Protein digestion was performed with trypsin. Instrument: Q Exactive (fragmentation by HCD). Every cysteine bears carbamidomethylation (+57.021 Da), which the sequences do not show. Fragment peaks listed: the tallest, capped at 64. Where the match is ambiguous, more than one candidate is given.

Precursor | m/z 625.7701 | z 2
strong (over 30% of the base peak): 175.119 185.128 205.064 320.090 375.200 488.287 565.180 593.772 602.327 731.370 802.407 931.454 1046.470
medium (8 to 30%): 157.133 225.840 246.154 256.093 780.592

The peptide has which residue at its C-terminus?
Arginine, written R.

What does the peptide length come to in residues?
Its length is 11 residues.

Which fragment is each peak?
802.407 y7, 593.772 prec-CH4SO^2+, 731.370 y6, 375.200 y3, 602.327 y5, 931.454 y8, 205.064 b2, 320.090 b3, 1046.470 y9, 175.119 y1, 185.128 internal IA, 488.287 y4, 157.133 internal IA-CO, 256.093 b3-CH4SO

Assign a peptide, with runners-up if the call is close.
1) M[Oxidation]GDEAENIAER	almost certain, 99%

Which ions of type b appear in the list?
b2 and b3.

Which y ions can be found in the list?
y1, y3, y4, y5, y6, y7, y8 and y9.

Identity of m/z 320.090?
What appears at m/z 320.090 is b3, namely the first 3 residues (MGD), charge 1+.